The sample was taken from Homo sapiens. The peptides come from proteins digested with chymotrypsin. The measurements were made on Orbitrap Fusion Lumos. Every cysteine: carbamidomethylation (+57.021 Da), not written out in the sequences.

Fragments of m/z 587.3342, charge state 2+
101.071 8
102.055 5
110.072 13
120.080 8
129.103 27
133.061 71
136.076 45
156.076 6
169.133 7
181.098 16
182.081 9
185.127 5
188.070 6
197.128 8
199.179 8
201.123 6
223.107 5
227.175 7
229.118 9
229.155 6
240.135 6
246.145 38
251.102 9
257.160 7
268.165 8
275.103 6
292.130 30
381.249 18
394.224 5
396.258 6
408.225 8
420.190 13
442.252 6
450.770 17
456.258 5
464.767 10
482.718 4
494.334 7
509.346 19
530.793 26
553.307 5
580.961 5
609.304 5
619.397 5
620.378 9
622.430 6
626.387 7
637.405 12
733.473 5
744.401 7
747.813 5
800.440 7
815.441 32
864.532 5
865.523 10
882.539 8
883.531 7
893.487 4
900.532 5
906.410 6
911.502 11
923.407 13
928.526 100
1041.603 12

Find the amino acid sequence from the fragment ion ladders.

A precursor at m/z 587.3342 with charge 2+ means a neutral mass of 1172.654 Da.

Series: y; read from: C-terminus; start: water plus a proton (19.018):
y1 133.061: +114.043 = N
y2 246.145: +113.084 = L/I
y? 626.387: +380.242 = an open gap
y? 882.539: +256.152 = a gap that could be K + Q
Delta mass, final y ion to intact peptide (MH+): 291.12 = a gap that could be Q + Y

Stepping through the b ions from the N-terminus, beginning from a proton (1.007):
b2 292.130: +291.123 = a gap that could be Q + Y
b3 420.190: +128.060 = Q
b? 744.401: +324.211 = an open gap
b? 815.441: +71.040 = A
b? 928.526: +113.085 = L/I
b? 1041.603: +113.077 = L/I
Spacing between the final b ion and MH+ minus water: 114.05 = N

From b 420.190, y 626.387 and the neutral mass: 128.09 = K
From b 744.401, y 626.387 and the neutral mass: 196.12 = a gap that could be P + V

Combined: [291.123 Da]QK[196.12 Da]ALLN. These steps give only the mass of each gap. I and L are not distinguished.

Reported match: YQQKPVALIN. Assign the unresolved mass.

291.123: YQ, 291.122 by calculation
196.12: PV, 196.121 by calculation
Peptide mass: 1172.655 Da (calculated).

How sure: confident, 99%
Peak labels: 101.071 Q immonium; 133.061 y(1); 136.076 Y immonium; 169.133 internal PV-CO; 185.127 internal AL; 197.128 internal PV; 199.179 internal LI-CO; 227.175 internal LI; 229.118 y(2)-NH3; 246.145 y(2); 257.160 internal QK; 268.165 internal PVA; 275.103 b(2)-NH3; 292.130 b(2); 381.249 internal PVAL; 396.258 internal KPVA; 408.225 b(7)++; 420.190 b(3); 456.258 b(8)-NH3++; 464.767 b(8)++; 494.334 internal PVALI; 626.387 y(6); 744.401 b(6); 815.441 b(7); 865.523 y(8)-NH3; 882.539 y(8); 900.532 a(8); 911.502 b(8)-NH3; 928.526 b(8); 1041.603 b(9)